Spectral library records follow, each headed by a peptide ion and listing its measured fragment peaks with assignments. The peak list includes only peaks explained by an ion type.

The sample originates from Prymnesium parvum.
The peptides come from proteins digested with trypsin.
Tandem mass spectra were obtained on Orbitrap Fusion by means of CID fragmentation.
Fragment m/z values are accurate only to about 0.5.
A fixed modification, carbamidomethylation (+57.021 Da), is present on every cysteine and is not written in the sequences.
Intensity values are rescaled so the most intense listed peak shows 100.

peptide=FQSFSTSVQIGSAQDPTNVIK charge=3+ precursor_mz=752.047
(260.2,20) (y(2))
(276.2,17) (b(2))
(359.3,10) (y(3))
(554.3,71) (b(10)-H2O++)
(563.3,23) (b(10)++)
(565.5,15) (y(11)++)
(591.7,28) (b(11)++)
(621.9,21) (y(12)++)
(626.3,15) (b(12)-H2O++)
(661.9,53) (b(13)-H2O++)
(671.4,71) (y(6))
(672.4,12) (y(6) 13C)
(680.4,10) (b(6)-H2O)
(685.9,25) (y(13)++)
(698.4,16) (b(6))
(734.9,21) (b(14)++)
(785.3,9) (b(7))
(786.4,87) (y(7))
(787.4,16) (y(7) 13C)
(866.5,18) (b(8)-H2O)
(884.5,23) (b(8))
(914.5,88) (y(8))
(915.5,30) (y(8) 13C)
(985.7,15) (y(9))
(990.0,19) (y(19)++)
(998.0,100) (b(19)++)
(1012.5,46) (b(9))
(1054.5,48) (b(20)++ or y(20)++)
(1072.6,15) (y(10))
(1111.6,14) (y(11)-H2O)
(1125.6,35) (b(10))
(1126.6,11) (b(10) 13C)
(1129.6,47) (y(11))
(1130.6,20) (y(11) 13C)
Reliability: confident